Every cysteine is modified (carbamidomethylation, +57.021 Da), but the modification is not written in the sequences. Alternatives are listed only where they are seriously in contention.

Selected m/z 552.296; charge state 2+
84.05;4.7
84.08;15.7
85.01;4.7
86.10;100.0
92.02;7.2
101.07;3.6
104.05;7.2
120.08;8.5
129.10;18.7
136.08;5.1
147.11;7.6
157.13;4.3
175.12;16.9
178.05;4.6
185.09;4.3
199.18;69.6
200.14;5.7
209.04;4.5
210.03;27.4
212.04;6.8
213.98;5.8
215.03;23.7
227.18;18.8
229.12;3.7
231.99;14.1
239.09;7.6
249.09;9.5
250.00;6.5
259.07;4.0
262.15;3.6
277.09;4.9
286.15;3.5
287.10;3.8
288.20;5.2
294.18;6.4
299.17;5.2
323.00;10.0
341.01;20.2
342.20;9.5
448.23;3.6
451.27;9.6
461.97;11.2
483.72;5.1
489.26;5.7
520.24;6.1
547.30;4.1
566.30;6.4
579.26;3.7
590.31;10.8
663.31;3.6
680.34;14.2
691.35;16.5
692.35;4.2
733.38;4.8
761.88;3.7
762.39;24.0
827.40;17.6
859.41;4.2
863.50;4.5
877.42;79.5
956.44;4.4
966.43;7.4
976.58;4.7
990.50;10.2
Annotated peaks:
175.12	y1
489.26	y3
590.31	y4
691.35	y5
762.39	y6
877.42	y7
990.50	y8
227.18	b2
342.20	b3
286.15	y2-NH3
859.41	y7-H2O
199.18	a2
229.12	internal LD
84.05	imm. Q-NH3
86.10	imm. L/I
101.07	imm. Q
Sequences that fit:
1. LLDATTWQR - 0.99
Modified residues: none | Elemental formula: C49H78N14O15 | Intensity explained: 50% | Cleavages seen: 7 of 8 | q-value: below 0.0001 | Organism: Pseudomonas aeruginosa | Measured neutral mass: 1102.577 Da

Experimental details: Sampled organism(s): Pseudomonas aeruginosa PAO1. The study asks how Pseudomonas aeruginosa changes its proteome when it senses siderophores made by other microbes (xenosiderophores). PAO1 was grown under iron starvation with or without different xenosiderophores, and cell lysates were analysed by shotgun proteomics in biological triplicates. Cells lysed by sonication; protein precipitated with ammonium acetate in methanol, reduced, alkylated and digested with trypsin; nanoLC-MS/MS on an EASY-nLC 1000 with a Q Exactive Plus, label-free shotgun proteomics. Experimental condition: strain: PAO1; material: cell lysate; medium: iron-starvation medium. Digestion was done with trypsin.